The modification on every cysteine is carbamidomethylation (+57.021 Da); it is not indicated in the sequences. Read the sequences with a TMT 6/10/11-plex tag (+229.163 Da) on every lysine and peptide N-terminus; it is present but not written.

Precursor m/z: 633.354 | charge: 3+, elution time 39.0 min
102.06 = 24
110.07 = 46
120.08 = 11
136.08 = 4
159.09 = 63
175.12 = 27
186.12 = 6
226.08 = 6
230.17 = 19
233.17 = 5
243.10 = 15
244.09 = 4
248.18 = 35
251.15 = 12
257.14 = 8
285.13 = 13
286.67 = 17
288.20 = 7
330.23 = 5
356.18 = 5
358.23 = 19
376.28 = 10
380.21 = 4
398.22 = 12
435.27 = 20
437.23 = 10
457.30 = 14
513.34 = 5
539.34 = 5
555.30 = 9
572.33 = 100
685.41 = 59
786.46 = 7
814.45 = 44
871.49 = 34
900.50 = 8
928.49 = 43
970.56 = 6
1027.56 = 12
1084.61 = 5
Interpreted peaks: 175.12 [y1 +R] | 288.20 [y2 +I] | 435.27 [y3 +F] | 286.67 [y4^2 +H] | 871.49 [y6 +WL] | 970.56 [y7 +V] | 1084.61 [y8 +N] | 358.23 [b1 +Q] | 457.30 [b2 +V] | 572.33 [b3 +D] | 685.41 [b4 +L] | 814.45 [b5 +E] | 928.49 [b6 +N] | 1027.56 [b7 +V] | 555.30 [b3-NH3] | 330.23 [a1] | 786.46 [a5] | 900.50 [a6] | 226.08 [internal EN-H2O] | 244.09 [internal EN] | 251.15 [internal LH] | 257.14 [internal HF-CO] | 285.13 [internal HF] | 398.22 [internal LHF] | 437.23 [internal WLH] | 102.06 [Imm-E] | 110.07 [Imm-H] | 120.08 [Imm-F] | 159.09 [Imm-W] | 230.17 [intact tag]
Possible identities: {"QVDLENVWLHFIR": "99%"}
Mods: only the fixed ones; Chemical formula: C86[13C]4H137N22[15N]O22; Explained intensity: 88%; Backbone bonds with an ion: 11 of 12

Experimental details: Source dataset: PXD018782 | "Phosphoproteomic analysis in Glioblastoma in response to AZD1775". Sample: Homo sapiens. Proteolytic enzyme: trypsin. Peptides were fragmented with HCD.